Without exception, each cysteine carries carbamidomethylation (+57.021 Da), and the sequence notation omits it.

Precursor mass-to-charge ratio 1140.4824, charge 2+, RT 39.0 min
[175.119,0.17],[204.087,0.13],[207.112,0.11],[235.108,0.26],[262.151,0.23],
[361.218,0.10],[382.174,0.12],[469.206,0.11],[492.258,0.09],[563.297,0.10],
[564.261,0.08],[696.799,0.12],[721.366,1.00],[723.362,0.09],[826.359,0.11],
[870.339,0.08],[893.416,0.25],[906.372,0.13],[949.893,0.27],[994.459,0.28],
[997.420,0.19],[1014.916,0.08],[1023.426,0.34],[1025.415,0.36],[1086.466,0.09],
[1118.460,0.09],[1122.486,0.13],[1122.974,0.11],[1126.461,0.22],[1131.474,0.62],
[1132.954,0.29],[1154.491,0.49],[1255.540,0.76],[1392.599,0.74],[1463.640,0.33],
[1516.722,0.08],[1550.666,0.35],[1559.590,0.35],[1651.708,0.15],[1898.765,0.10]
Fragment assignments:
* 175.119 = y_1
* 262.151 = y_2
* 361.218 = y_3
* 492.258 = y_4
* 563.297 = y_5
* 721.366 = y_7
* 893.416 = y_9
* 994.459 = y_10
* 1154.491 = y_11
* 1255.540 = y_12
* 1392.599 = y_13
* 696.799 = y_13++
* 1463.640 = y_14
* 1550.666 = y_15
* 1651.708 = y_16
* 826.359 = y_16++
* 906.372 = y_17++
* 1898.765 = y_18
* 949.893 = y_18++
* 1023.426 = y_19++
* 235.108 = b_2
* 382.174 = b_3
* 469.206 = b_4
* 1025.415 = b_9
* 1126.461 = b_10
* 1559.590 = b_14
* 1014.916 = y_19-NH3++
* 870.339 = b_8-H2O
* 207.112 = a_2
* 997.420 = a_9
* 1131.474 = precursor-H2O++
Possible peptides:
1. AYFSCTSAHTCTGDGTAMVSR	0.99
Modifications: only the fixed ones
Calculated monoisotopic mass: 2278.9405 Da
Mass error: +4.3 ppm
Explained intensity: 89%
Bonds covered: 17 of 20
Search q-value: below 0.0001
Protein match: Succinate dehydrogenase [ubiquinone] flavoprotein subunit, mitochondrial (100119074, A0A7M6UDF0)
Protein's organism: Nasonia vitripennis
Residues whose order the peaks leave open: A1-Y2, G13-D14, G15-T16

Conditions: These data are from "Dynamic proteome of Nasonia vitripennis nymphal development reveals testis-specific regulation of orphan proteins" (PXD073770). Sample organism: Nasonia vitripennis. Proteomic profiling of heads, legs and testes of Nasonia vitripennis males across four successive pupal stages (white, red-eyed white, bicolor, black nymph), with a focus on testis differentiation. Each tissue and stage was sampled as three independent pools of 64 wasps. Protease used: trypsin. Instrument = Q Exactive HF.